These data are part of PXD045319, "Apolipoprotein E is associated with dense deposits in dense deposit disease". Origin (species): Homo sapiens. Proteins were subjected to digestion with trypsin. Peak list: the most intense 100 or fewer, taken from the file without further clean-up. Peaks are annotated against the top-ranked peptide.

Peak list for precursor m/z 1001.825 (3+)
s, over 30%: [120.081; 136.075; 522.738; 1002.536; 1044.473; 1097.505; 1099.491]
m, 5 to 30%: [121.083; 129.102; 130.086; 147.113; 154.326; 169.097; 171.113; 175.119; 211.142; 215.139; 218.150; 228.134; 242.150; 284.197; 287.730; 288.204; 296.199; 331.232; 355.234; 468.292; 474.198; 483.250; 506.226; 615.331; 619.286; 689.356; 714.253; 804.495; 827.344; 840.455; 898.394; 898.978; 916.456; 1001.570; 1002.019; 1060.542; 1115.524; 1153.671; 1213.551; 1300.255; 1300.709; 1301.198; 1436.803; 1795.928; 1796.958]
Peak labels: y9 = 1044.47, Imm-Y = 136.08, Imm-F = 120.08, y10-H2O = 1097.51, y9++ = 522.74, b3 = 284.20, y1 = 147.11, internal PEQAC[Trioxidation]H = 714.25, b4 = 355.23, y2 = 218.15, y10 = 1115.52, y1-NH3 = 130.09, y3 = 331.23, internal LN = 228.13, y5 = 619.29, internal IQ = 242.15, y1-H2O = 129.10, Imm-F isotope = 121.08, internal AP = 169.10, b2 = 171.11, y4 = 468.29
Shortlist:
1. LGLALNYSVFYYEIQNAPEQAC[Trioxidation]HLAK	40%
Precursor neutral mass: 3002.453 Da